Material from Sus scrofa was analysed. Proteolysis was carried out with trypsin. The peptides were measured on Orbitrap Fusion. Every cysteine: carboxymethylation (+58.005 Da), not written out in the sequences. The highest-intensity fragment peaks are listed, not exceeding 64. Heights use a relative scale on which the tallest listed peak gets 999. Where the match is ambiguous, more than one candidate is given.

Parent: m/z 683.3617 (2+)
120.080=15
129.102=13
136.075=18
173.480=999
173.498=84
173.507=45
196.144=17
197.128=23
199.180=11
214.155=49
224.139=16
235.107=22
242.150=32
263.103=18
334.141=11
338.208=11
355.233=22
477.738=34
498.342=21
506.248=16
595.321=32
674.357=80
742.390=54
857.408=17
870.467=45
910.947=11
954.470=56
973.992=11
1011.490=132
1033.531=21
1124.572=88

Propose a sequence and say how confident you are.
QLLGPDFGYVTR
Confidence in the match: near certain

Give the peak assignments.
120.080  imm. F
136.075  imm. Y
214.155  a2
224.139  b2-H2O
242.150  b2
338.208  b3-NH3
355.233  b3
477.738  y8²⁺
506.248  y9²⁺
595.321  y5
674.357  p-H2O²⁺
742.390  y6
857.408  y7
954.470  y8
1011.490  y9
1124.572  y10